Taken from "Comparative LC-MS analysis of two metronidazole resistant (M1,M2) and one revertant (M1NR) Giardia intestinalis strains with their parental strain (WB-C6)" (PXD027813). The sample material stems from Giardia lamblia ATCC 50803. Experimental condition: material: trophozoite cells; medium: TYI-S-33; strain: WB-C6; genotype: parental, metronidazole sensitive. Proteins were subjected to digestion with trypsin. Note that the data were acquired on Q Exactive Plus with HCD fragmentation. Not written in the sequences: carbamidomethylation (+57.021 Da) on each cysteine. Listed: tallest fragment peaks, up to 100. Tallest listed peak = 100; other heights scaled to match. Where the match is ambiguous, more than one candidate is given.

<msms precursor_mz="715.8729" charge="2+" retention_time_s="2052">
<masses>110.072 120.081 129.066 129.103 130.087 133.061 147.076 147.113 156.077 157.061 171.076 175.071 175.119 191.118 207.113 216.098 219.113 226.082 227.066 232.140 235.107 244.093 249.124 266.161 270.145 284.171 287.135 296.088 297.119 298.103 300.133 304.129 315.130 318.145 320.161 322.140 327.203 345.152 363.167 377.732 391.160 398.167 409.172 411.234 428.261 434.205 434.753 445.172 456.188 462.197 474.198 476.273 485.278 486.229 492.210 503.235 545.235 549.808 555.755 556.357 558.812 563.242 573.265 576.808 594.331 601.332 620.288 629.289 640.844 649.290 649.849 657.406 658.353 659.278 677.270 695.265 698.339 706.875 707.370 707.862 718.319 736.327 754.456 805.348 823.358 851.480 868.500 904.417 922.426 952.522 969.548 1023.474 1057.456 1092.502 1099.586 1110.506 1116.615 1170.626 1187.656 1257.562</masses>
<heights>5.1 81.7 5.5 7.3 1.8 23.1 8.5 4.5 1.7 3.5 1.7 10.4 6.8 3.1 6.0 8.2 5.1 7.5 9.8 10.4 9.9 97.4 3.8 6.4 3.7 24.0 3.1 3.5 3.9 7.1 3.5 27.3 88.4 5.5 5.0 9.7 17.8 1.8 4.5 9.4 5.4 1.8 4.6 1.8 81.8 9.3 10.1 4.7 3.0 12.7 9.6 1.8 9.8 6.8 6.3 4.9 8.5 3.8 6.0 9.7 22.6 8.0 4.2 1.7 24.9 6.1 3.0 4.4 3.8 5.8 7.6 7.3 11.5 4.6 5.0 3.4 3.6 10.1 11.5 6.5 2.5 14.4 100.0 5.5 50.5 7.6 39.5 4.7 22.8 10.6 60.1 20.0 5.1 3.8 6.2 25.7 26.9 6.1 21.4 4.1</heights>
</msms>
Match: DQAFTNPTKPVGR
Probability: 0.99
Modifications: none
Precursor mass error: -0.1 ppm
Explained intensity: 66%
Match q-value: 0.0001
Protein: Carbamate kinase (GL50803_0016453, A8BB85)
Protein positions: 123-135
Protein's organism: Giardia intestinalis
Fragment ions: 175.119 is y1, 232.140 is y2, 428.261 is y4, 556.357 is y5, 657.406 is y6, 754.456 is y7, 377.732 is y7(2+), 868.500 is y8, 434.753 is y8(2+), 969.548 is y9, 485.278 is y9(2+), 1116.615 is y10, 558.812 is y10(2+), 1187.656 is y11, 594.331 is y11(2+), 658.353 is y12(2+), 244.093 is b2, 315.130 is b3, 462.197 is b4, 563.242 is b5, 411.234 is y4-NH3, 851.480 is y8-NH3, 952.522 is y9-NH3, 476.273 is y9-H2O(2+), 1099.586 is y10-NH3, 549.808 is y10-H2O(2+), 1170.626 is y11-NH3, 649.849 is y12-NH3(2+), 226.082 is b2-H2O, 227.066 is b2-NH3, 297.119 is b3-H2O, 298.103 is b3-NH3, 445.172 is b4-NH3, 545.235 is b5-H2O, 659.278 is b6-H2O, 216.098 is a2, 287.135 is a3, 434.205 is a4, 191.118 is AF-CO internal, 219.113 is AF internal, 249.124 is FT internal, 320.161 is AFT internal, 327.203 is PTK internal, 363.167 is FTN internal, 120.081 is imm(F)